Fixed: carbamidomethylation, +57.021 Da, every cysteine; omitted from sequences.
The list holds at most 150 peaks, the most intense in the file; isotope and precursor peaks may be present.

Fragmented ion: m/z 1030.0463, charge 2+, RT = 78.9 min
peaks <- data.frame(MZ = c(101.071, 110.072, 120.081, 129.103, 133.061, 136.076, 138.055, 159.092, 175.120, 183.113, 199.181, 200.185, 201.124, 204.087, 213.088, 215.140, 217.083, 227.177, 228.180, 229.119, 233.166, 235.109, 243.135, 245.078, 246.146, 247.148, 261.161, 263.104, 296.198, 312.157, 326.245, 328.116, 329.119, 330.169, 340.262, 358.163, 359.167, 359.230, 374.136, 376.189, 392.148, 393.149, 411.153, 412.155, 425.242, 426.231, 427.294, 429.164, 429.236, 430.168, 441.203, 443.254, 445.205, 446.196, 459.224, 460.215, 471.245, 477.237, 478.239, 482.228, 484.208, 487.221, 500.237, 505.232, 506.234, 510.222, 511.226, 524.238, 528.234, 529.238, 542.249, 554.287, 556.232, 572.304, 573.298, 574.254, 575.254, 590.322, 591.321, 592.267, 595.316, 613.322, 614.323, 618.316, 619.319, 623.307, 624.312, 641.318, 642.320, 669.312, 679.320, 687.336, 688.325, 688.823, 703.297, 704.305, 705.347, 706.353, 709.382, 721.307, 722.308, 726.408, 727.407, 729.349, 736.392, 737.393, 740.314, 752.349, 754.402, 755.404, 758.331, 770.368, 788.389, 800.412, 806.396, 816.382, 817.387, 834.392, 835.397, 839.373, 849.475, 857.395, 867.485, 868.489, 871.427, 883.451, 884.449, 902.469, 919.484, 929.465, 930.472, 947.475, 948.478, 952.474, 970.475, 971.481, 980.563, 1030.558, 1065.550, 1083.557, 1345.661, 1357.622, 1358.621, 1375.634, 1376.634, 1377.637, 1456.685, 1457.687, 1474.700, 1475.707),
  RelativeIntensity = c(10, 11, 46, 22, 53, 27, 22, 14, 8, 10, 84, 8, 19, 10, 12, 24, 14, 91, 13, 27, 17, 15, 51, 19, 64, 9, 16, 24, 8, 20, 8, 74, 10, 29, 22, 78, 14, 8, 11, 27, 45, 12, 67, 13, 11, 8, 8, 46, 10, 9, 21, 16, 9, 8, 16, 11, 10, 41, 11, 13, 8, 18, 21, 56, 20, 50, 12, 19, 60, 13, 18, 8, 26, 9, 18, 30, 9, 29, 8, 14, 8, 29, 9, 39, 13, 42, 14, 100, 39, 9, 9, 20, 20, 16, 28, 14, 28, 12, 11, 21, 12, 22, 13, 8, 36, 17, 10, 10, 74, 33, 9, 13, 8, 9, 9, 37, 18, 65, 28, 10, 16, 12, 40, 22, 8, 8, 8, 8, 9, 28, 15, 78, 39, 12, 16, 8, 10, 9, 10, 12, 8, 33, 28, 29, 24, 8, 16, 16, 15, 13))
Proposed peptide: IEDFLSELPDDTVLLLLN
Chance of being right: 99%
Formula: C94H151N19O32
Intensity explained: 52%
Bonds covered: 12 of 17
Order taken from the database: I1-E2, P9-T12
Peak identities: 133.061 = y1, 246.146 = y2, 359.230 = y3, 243.135 = b2, 358.163 = b3, 505.232 = b4, 618.316 = b5, 705.347 = b6, 834.392 = b7, 947.475 = b8, 1375.634 = b12, 1474.700 = b13, 229.119 = y2-NH3, 487.221 = b4-H2O, 687.336 = b6-H2O, 816.382 = b7-H2O, 929.465 = b8-H2O, 1357.622 = b12-H2O, 1456.685 = b13-H2O, 215.140 = a2, 330.169 = a3, 477.237 = a4, 590.322 = a5, 806.396 = a7, 919.484 = a8, 326.245 = internal VLL, 328.116 = internal PDD, 340.262 = internal LLL, 374.136 = internal EDF-H2O, 376.189 = internal DFL, 392.148 = internal EDF, 427.294 = internal TVLL, 429.164 = internal PDDT, 429.236 = internal DTVL, 441.203 = internal LPDD, 443.254 = internal LSEL, 528.234 = internal PDDTV, 641.318 = internal PDDTVL, 120.081 = immonium F, 247.148 = y2 13C, 329.119 = internal PDD 13C, 359.167 = b3 13C, 393.149 = internal EDF 13C, 430.168 = internal PDDT 13C, 478.239 = a4 13C, 506.234 = b4 13C, 529.238 = internal PDDTV 13C, 591.321 = a5 13C, 619.319 = b5 13C, 642.320 = internal PDDTVL 13C, 706.353 = b6 13C, 817.387 = b7-H2O 13C, 835.397 = b7 13C, 930.472 = b8-H2O 13C, 948.478 = b8 13C, 1358.621 = b12-H2O 13C, 1376.634 = b12 13C, 1377.637 = b12 13C2, 1457.687 = b13-H2O 13C, 1475.707 = b13 13C

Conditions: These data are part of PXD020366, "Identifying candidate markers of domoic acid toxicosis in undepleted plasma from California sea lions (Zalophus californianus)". The sample analysed here came from Zalophus californianus. Plasma diluted, reduced (DTT), alkylated (chloroacetamide), LysC/trypsin digested, C18 spin-column cleanup; nanoLC C18 65 min gradient on Orbitrap Fusion Lumos, positive mode, data-dependent HCD, high-resolution MS1 and MS2, label-free MS1 quantification. The sample: material: plasma, undepleted. Proteins were digested with trypsin. Data acquired on Orbitrap Fusion Lumos.